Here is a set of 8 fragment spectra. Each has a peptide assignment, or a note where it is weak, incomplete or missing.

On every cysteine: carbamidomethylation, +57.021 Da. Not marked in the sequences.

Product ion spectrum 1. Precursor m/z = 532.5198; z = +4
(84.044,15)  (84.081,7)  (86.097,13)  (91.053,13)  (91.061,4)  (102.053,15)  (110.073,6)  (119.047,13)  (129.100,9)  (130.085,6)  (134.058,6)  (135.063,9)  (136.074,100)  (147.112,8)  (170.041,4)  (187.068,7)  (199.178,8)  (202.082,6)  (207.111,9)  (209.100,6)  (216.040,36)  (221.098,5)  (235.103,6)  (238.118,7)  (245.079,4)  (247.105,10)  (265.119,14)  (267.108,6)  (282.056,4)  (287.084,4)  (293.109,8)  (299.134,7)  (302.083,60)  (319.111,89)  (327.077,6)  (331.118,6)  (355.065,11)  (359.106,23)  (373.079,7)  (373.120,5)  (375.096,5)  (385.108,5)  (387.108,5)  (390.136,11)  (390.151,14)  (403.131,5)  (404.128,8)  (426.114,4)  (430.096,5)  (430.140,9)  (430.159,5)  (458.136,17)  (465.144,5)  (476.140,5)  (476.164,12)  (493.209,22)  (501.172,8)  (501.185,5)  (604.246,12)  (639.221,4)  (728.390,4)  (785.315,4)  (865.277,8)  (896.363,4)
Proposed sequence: ILIGEVTNVDESEPFAHEK
Match probability: 60%
Alternative assignments: anything else (prob. 40%)
Peak identities: 84.044 E-H2O immonium; 84.081 K-NH3 immonium; 86.097 L/I immonium; 110.073 H immonium; 130.085 y1-NH3; 147.112 y1; 199.178 a2; 207.111 y3^2

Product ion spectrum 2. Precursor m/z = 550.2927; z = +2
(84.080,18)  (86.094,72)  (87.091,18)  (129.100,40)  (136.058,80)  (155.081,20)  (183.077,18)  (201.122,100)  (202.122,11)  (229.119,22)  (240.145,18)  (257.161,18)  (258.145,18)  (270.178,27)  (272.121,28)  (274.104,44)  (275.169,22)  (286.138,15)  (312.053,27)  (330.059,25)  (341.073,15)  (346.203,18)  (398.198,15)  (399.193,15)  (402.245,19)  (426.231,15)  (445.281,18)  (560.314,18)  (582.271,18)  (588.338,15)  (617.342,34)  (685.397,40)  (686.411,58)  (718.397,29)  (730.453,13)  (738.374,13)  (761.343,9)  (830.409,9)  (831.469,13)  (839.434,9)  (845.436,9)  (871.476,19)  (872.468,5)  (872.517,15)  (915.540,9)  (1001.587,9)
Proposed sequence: DIGEPSVLNR
Match probability: 99%
Modifications: none; Explained intensity: 29%; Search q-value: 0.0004; Residues the ladder does not order: D1-I2, S6-V7, L8-R10
Peak identities: 86.094 L/I immonium; 201.122 a2; 229.119 b2; 258.145 a3; 286.138 b3; 402.245 y3; 588.338 y5; 685.397 y6; 871.476 y8

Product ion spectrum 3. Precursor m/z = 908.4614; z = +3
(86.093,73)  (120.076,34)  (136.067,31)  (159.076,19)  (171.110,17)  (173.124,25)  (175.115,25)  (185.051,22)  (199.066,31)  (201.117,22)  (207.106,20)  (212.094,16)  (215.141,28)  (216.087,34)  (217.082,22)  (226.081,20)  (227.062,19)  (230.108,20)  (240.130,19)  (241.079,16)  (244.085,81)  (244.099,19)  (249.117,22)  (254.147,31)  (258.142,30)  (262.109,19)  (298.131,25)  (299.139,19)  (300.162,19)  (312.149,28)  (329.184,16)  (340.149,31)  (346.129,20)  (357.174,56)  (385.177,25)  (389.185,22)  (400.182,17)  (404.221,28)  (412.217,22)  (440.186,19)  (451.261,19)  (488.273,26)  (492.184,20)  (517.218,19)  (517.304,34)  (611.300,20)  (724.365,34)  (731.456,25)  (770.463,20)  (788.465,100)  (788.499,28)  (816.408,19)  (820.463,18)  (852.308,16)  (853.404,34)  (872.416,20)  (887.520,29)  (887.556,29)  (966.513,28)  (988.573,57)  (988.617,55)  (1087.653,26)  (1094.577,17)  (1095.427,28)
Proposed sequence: NEICSFNDDIQGTAAVTVGTLIAASR
Match probability: 90%
Modifications: only the fixed ones; Explained intensity: 28%; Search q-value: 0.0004; Residues the ladder does not order: N1-I3, C4-A15, G19-L21, A23-S25
Peak identities: 175.115 y1; 226.081 b2-H2O; 227.062 b2-NH3; 258.142 internal TVG; 329.184 a3; 340.149 b3-NH3; 357.174 b3; 404.221 y4; 517.304 y5; 770.463 y8-H2O; 788.465 y8; 887.520 y9; 988.573 y10; 1087.653 y11

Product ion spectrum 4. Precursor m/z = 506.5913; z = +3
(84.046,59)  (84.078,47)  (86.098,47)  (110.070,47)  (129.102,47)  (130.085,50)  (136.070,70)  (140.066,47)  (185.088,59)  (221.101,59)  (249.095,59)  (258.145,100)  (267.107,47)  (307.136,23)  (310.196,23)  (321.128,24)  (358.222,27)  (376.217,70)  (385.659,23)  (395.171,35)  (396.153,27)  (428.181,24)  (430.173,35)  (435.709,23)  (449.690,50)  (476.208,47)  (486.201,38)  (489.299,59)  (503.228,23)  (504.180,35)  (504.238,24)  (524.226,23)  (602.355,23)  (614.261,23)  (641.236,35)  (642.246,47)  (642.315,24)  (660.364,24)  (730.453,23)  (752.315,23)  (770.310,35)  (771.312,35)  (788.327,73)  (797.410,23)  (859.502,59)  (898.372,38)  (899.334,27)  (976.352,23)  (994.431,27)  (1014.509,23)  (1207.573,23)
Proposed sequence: QTYEHEQLITQK
Match probability: 90%
Modifications: none; Explained intensity: 48%; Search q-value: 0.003; Residues the ladder does not order: Q1-H5, Q7-L8, T10-K12
Peak identities: 84.046 E-H2O immonium; 86.098 L/I immonium; 110.070 H immonium; 129.102 y1-H2O; 130.085 y1-NH3; 258.145 y2-NH3; 376.217 y3; 385.659 b6-H2O^2; 395.171 internal HEQ; 396.153 internal EHE; 430.173 internal YEH; 449.690 b7-H2O^2; 489.299 y4; 642.246 b5-NH3; 730.453 y6; 770.310 b6-H2O; 771.312 b6-NH3; 788.327 b6; 859.502 y7; 898.372 b7-H2O

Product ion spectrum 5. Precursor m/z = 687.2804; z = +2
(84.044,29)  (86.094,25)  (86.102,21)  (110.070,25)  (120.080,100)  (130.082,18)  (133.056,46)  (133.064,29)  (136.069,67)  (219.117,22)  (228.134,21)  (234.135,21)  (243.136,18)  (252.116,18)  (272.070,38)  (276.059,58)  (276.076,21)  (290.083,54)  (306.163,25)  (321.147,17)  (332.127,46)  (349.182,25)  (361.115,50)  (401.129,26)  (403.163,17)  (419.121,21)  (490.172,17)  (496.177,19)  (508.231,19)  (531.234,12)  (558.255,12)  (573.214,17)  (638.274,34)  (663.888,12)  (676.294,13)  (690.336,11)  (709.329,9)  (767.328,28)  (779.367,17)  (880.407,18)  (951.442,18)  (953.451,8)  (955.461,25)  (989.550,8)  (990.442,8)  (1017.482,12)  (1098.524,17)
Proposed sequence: DCFALECEAMK
Match probability: 90%
Modifications: only the fixed ones; Explained intensity: 19%; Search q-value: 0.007; Residues the ladder does not order: D1-F3, L5-E6, C7-K11
Peak identities: 84.044 E-H2O immonium; 86.094 L/I immonium; 120.080 F immonium; 638.274 y5; 880.407 y7; 951.442 y8

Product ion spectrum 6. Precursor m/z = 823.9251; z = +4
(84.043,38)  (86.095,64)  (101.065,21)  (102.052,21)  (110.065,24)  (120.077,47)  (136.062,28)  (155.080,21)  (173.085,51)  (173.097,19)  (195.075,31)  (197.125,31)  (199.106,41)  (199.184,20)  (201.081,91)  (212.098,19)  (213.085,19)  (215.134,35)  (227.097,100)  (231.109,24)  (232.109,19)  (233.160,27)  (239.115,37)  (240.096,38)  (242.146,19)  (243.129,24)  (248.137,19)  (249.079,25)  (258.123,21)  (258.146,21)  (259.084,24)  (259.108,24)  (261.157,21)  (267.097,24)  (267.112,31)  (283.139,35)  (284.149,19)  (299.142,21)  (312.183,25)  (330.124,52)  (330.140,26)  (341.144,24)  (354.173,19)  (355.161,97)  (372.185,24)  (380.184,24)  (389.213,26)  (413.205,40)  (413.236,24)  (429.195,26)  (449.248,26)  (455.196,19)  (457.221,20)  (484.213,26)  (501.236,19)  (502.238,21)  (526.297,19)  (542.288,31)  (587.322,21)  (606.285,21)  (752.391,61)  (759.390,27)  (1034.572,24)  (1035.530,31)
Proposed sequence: AEEIVASNPEQFLLLQQFSNPANPEIHEK
Match probability: 60%
Alternative assignments: anything else (prob. 40%)
Peak identities: 86.095 L/I immonium; 258.146 y2-H2O; 330.124 b3; 526.297 y4; 542.288 b5; 752.391 y6

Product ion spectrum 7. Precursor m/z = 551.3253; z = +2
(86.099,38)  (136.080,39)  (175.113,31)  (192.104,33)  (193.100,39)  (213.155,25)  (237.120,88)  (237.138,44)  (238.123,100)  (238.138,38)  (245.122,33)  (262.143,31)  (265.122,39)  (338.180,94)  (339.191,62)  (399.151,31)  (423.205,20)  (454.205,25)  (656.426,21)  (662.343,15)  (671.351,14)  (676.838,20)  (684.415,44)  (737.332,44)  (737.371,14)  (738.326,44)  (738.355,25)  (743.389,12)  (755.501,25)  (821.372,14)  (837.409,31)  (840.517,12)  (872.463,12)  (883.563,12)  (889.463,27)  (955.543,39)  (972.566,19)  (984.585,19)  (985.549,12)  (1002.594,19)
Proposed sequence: VIARPFVGDK
Match probability: 90%
Modifications: none; Explained intensity: 20%; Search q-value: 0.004; Residues the ladder does not order: I2-R4, P5-F6, V7-G8
Peak identities: 86.099 L/I immonium; 262.143 y2; 656.426 a6; 662.343 y6; 684.415 b6; 840.517 b8; 872.463 y8-NH3; 955.543 b9; 984.585 y9-H2O; 985.549 y9-NH3; 1002.594 y9

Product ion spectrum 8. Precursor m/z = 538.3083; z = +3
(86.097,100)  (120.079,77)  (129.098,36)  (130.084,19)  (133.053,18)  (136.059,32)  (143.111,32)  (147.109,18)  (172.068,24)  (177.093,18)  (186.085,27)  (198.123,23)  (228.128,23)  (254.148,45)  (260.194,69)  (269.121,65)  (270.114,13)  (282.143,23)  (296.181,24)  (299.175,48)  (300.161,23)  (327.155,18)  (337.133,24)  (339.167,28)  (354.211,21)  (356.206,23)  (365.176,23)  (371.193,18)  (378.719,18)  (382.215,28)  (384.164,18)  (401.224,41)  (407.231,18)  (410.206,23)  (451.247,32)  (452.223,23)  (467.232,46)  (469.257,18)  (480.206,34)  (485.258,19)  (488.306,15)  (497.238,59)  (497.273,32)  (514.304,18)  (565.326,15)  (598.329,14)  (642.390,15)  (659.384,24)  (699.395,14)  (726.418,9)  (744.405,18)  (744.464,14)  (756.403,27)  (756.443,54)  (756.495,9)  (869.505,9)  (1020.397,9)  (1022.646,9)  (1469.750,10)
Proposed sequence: IQGIGAGFIPGNLDLK
Match probability: 90%
Modifications: none; Explained intensity: 30%; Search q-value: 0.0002; Residues the ladder does not order: I1-G3, I4-F8, G11-N12, L13-D14, L15-K16
Peak identities: 86.097 L/I immonium; 120.079 F immonium; 130.084 y1-NH3; 260.194 y2; 282.143 b3-NH3; 299.175 b3; 378.719 y7^2; 488.306 y4; 497.238 internal PGNLD; 659.384 y6; 744.405 b8; 869.505 y8

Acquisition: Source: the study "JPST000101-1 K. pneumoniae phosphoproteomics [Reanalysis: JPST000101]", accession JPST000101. The sample was taken from Klebsiella pneumoniae. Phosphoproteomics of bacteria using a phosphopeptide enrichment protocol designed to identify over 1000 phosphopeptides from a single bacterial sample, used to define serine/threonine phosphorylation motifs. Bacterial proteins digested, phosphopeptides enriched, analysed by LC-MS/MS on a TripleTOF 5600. The proteins were cleaved with trypsin. MS instrument: TripleTOF 5600.